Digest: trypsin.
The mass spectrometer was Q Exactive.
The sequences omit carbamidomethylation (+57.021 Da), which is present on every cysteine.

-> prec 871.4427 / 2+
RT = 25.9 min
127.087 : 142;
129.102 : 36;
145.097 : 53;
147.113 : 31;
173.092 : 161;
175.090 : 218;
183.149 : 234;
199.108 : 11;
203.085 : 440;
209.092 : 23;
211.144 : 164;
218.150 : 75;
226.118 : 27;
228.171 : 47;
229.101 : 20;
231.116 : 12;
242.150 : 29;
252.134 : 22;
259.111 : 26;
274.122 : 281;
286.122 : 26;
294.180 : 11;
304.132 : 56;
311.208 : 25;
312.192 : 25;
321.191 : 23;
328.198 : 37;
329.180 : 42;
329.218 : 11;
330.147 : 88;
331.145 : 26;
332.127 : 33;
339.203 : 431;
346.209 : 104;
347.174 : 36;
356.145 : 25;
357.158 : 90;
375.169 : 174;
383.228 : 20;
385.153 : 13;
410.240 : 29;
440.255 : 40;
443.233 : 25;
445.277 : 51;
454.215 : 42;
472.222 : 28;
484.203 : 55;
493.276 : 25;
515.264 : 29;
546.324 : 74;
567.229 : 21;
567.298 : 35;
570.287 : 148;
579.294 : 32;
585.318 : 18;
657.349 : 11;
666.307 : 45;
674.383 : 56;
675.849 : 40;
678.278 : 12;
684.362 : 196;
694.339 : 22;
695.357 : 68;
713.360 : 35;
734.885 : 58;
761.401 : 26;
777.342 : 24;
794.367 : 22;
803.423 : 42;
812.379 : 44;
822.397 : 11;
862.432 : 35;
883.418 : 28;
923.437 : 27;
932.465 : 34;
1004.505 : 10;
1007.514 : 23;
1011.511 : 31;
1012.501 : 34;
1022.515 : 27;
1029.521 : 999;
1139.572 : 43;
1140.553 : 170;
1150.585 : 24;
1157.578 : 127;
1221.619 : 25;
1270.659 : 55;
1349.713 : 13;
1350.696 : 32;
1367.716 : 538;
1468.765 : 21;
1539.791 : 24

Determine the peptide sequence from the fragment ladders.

The neutral mass is 1740.871 Da for the 2+ precursor at m/z 871.4427.

For the y series, read from the C-terminus and start from water plus a proton (19.018):
y1 147.113: +128.095 = K
y2 218.150: +71.037 = A
y3 346.209: +128.059 = Q
y4 445.277: +99.068 = V
y5 546.324: +101.047 = T
y6 674.383: +128.059 = Q
y7 803.423: +129.040 = E
y8 932.465: +129.042 = E
y9 1029.521: +97.056 = P
y10 1157.578: +128.057 = Q
y11 1270.659: +113.081 = L/I
y12 1367.716: +97.057 = P
y13 1468.765: +101.049 = T
y14 1539.791: +71.026 = A
Gap from the last y ion to MH+: 202.09 = possibly A + M, or T + T (order not shown)

b ladder, starting at 1.007 for a proton, read from the N-terminus:
b2 203.085: +202.078 = possibly A + M, or D + S, or T + T (order not shown)
b3 274.122: +71.037 = A
b4 375.169: +101.047 = T
b5 472.222: +97.053 = P
b7 713.360: +241.138 = possibly L/I + Q (order not shown)

Sequence with mass gaps: {202.078}ATPLQPEEQTVQAK. L is written for L/I.

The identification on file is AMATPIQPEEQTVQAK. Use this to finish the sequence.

202.078: AM, 202.078 by calculation
Total: 1740.872 Da calculated, 1740.871 Da from the precursor.

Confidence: very strong
Annotated peaks:
mz,ion
147.113,y1
218.150,y2
346.209,y3
445.277,y4
546.324,y5
674.383,y6
803.423,y7
932.465,y8
1029.521,y9
515.264,y9++
1157.578,y10
579.294,y10++
1270.659,y11
1367.716,y12
684.362,y12++
1468.765,y13
734.885,y13++
1539.791,y14
203.085,b2
274.122,b3
375.169,b4
472.222,b5
713.360,b7
129.102,y1-H2O
328.198,y3-H2O
329.180,y3-NH3
1011.511,y9-H2O
1012.501,y9-NH3
1139.572,y10-H2O
1140.553,y10-NH3
570.287,y10-H2O++
1349.713,y12-H2O
1350.696,y12-NH3
675.849,y12-NH3++
761.401,y14-H2O++
357.158,b4-H2O
454.215,b5-H2O
567.298,b6-H2O
695.357,b7-H2O
175.090,a2
347.174,a4
862.432,parent-H2O++
145.097,int. AT-CO
173.092,int. AT
183.149,int. PI-CO
199.108,int. TP
211.144,int. PI
226.118,int. QP
242.150,int. IQ
286.122,int. MAT-H2O
294.180,int. TPI-H2O
304.132,int. MAT
312.192,int. TPI
339.203,int. PIQ
356.145,int. PEE
383.228,int. ATPI
484.203,int. QPEE
694.339,int. PIQPEE